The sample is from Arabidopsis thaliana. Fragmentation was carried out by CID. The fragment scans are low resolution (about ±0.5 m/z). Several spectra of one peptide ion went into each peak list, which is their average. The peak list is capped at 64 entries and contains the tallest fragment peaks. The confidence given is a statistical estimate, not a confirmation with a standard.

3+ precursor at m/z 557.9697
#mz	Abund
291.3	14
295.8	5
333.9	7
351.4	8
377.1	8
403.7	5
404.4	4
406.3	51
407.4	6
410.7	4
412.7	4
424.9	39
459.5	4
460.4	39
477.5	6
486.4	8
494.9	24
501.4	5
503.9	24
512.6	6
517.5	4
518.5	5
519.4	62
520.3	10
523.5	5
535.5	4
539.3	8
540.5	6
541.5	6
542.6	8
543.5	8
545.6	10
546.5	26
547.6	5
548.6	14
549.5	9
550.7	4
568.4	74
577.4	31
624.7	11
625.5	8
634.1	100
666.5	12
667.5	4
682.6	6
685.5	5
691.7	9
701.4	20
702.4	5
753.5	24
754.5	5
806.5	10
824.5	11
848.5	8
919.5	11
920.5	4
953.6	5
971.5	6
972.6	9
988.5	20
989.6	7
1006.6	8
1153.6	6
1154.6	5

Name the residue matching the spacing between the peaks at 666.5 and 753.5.
Taking the difference yields 87.0, in agreement with serine (S), residue mass 87.0.

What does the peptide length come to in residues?
It contains 12 residues.

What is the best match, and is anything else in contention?
(+144.10)-SLNNQFASFIDK(+144.10)
Probability correct: 99%
Alternatives: none

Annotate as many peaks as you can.
ion	m/z
b10²⁺	634.1
b9-H2O²⁺	568.4
y3	519.4
y2	406.3
b6²⁺	424.9
b7²⁺	460.4
b9²⁺	577.4
b8-H2O²⁺	494.9
y5	753.5
b8²⁺	503.9
b5	701.4
b8-H2O	988.5
y1	291.3
y4	666.5
b7	919.5
y6	824.5
y6-H2O	806.5
y3 iso1	520.3
b11²⁺	691.7
b6	848.5
b5²⁺	351.4
y7²⁺	486.4
b8	1006.6
y4²⁺	333.9
y7	971.5
b9	1153.6
y2 iso1	407.4
y7-H2O	953.6
y5 iso1	754.5
b5 iso1	702.4
y3-H2O	501.4
b9 iso1	1154.6
b3	459.5
b7 iso1	920.5
y4 iso1	667.5

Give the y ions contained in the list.
y1, y2, y3, y4, y5, y6 and y7.